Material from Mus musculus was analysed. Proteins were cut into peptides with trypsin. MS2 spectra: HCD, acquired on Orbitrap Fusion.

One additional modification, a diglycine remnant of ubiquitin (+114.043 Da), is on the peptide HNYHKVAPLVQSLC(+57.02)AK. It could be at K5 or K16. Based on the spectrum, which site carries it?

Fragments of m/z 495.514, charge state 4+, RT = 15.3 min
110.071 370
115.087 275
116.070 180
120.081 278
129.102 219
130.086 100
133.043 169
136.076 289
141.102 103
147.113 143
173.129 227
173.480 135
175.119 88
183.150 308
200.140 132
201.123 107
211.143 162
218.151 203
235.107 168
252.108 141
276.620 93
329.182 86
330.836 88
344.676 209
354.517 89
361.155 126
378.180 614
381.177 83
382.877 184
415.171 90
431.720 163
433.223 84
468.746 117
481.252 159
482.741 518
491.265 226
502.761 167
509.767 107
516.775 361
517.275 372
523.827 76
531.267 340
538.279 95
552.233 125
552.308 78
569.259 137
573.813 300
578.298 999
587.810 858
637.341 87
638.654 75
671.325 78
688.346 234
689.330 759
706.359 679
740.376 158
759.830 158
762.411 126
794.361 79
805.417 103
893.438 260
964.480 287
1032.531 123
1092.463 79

Modified at K5: HNYHK(+114.04)VAPLVQSLC(+57.02)AK. y5 at 578.298, b9(2+) at 587.810 and y6 at 706.359 can be explained by K5 but not by K16.

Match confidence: very high
Assigned peaks: y1 at 147.113, y2 at 218.151, y3 at 378.180, y4 at 491.265, y5 at 578.298, y6 at 706.359, y7 at 805.417, b2 at 252.108, b3 at 415.171, b4 at 552.233, b4(2+) at 276.620, b5 at 794.361, b6 at 893.438, b7 at 964.480, b7(2+) at 482.741, b8(2+) at 531.267, b8(3+) at 354.517, b9(2+) at 587.810, b10(2+) at 637.341, y1-18 at 129.102, y1-17 at 130.086, y2-18 at 200.140, y2-17 at 201.123, y3-17 at 361.155, y6-18 at 688.346, y6-17 at 689.330, y6-18(2+) at 344.676, internal PL-28 at 183.150, internal PL at 211.143, internal QSL at 329.182, immonium H at 110.071, immonium C(cam) at 133.043, immonium Y at 136.076